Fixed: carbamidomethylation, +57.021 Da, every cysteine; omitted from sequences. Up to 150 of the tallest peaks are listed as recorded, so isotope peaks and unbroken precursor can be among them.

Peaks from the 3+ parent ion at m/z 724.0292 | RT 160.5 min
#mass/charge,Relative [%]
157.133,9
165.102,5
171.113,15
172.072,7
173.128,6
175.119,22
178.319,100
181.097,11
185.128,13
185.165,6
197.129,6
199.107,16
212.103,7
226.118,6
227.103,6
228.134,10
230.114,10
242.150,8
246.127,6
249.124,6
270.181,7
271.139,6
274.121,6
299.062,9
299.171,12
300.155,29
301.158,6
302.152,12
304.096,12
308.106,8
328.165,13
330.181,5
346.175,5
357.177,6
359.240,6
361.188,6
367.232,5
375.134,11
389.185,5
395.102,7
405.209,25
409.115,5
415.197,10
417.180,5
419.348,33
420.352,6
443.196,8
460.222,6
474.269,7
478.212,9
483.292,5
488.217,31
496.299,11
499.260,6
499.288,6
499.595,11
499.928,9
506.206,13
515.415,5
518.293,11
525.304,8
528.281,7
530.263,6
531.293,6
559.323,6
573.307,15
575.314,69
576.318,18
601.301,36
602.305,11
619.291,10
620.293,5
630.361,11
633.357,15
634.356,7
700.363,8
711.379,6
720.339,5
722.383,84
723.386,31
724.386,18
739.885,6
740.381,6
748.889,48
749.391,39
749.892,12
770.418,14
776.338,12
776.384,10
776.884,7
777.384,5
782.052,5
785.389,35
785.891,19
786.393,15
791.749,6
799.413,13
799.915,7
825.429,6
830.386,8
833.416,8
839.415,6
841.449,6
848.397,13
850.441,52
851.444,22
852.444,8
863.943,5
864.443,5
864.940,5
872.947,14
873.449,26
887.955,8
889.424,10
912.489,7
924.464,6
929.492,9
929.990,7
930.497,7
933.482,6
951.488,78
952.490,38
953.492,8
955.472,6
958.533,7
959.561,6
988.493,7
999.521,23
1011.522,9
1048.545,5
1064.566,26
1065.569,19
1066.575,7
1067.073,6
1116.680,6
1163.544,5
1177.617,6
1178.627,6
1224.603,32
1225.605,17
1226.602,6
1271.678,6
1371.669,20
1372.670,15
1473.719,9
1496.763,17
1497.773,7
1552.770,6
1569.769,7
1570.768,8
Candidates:
#1 LADMGIPTFCLTQFGLTER	confident, 99%
Modified residues: only the fixed ones | Chemical formula: C96H152N24O29S2 | Theoretical neutral mass: 2169.0598 Da | Mass error: +2.7 ppm | Measured neutral mass: 2169.066 Da | Stretches of unproven order: L1-A2, M4-G5, P7-T8, T17-E18
Interpreted peaks: y6+ at 722.383, y8+ at 951.488, y5+ at 575.314, y7+ at 850.441, y8+ isotope at 952.490, b6+ at 601.301, y13++ at 785.389, y10+ at 1224.603, b5+ at 488.217, y6+ isotope at 723.386, b3+ at 300.155, y9+ at 1064.566, y3+ at 405.209, y1+ at 175.119, y7+ isotope at 851.444, y11+ at 1371.669, y9+ isotope at 1065.569, y13++ isotope at 785.891, y5+ isotope at 576.318, y6+ 2nd isotope at 724.386, y10+ isotope at 1225.605, internal PT at 199.107, internal GI at 171.113, y13++ 2nd isotope at 786.393, y11+ isotope at 1372.670, a6+ at 573.307, internal PTF-H2O at 328.165, internal PTFC at 506.206, b2+ at 185.128, internal DMG at 304.096, internal MGI at 302.152, y4+ at 518.293, internal PT-H2O at 181.097, b6+ isotope at 602.305, internal ADMG at 375.134, internal TQ at 230.114, y13-H2O++ at 776.384, internal PTFCL at 619.291, a2+ at 157.133, y7+ 2nd isotope at 852.444, y7-NH3+ at 833.416, y13+ isotope at 1570.768, internal FC at 308.106, y8+ 2nd isotope at 953.492, y13+ at 1569.769, y13-H2O++ isotope at 776.884, internal TQ-H2O at 212.103, y9+ 2nd isotope at 1066.575, internal TF at 249.124, a5+ at 460.222, y10+ 2nd isotope at 1226.602, internal CL-CO at 246.127, y8-H2O+ at 933.482, b3+ isotope at 301.158, internal CL at 274.121, internal PTFCLT at 720.339, internal PTF at 346.175, y13-H2O++ 2nd isotope at 777.384, internal DMGI at 417.180, internal PTFCL isotope at 620.293

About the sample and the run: Recorded for this sample: organism: Homo sapiens; method: Orbitrap Fusion Lumos, trypsin digest, EThcD. The protease used was trypsin. The fragments were produced by HCD.